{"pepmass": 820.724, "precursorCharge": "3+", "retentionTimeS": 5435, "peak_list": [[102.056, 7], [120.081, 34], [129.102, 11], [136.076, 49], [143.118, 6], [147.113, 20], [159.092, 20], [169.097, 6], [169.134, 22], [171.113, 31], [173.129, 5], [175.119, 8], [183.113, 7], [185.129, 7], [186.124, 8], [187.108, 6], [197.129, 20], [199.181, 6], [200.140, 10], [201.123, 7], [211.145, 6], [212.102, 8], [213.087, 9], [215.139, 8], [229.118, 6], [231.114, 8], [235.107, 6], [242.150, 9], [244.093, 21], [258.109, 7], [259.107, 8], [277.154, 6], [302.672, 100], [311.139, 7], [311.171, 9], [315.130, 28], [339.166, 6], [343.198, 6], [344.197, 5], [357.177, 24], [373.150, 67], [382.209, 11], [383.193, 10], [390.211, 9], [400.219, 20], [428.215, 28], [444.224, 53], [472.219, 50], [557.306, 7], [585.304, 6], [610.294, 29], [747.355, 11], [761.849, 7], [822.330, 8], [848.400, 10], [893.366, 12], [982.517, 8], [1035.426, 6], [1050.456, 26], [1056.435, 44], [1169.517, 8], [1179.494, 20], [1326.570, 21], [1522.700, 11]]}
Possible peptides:
#1 LGADAIYFSPVFESDTHGYNTR, probability 0.99
Chemical formula: C111H158N28O36; Calculated mass: 2459.1394 Da; Observed mass: 2459.150 Da
Fragment matches:
imm. E: 102.056
imm. F: 120.081
imm. Y: 136.076
a2: 143.118
b2: 171.113
y1: 175.119
b3: 242.150
internal GAD: 244.093
internal ADA: 258.109
internal GADA: 315.130
b4-H2O: 339.166
internal PVF: 344.197
b4: 357.177
y3: 390.211
a5: 400.219
b5: 428.215
y5: 610.294
y6: 747.355
y13^2: 761.849
y7: 848.400
y9: 1050.456
y10: 1179.494
y11: 1326.570
y13: 1522.700

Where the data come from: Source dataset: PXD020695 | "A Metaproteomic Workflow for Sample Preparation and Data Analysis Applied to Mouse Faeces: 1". Digestion of the proteins employed trypsin. Instrument = Q Exactive HF; fragmentation = HCD.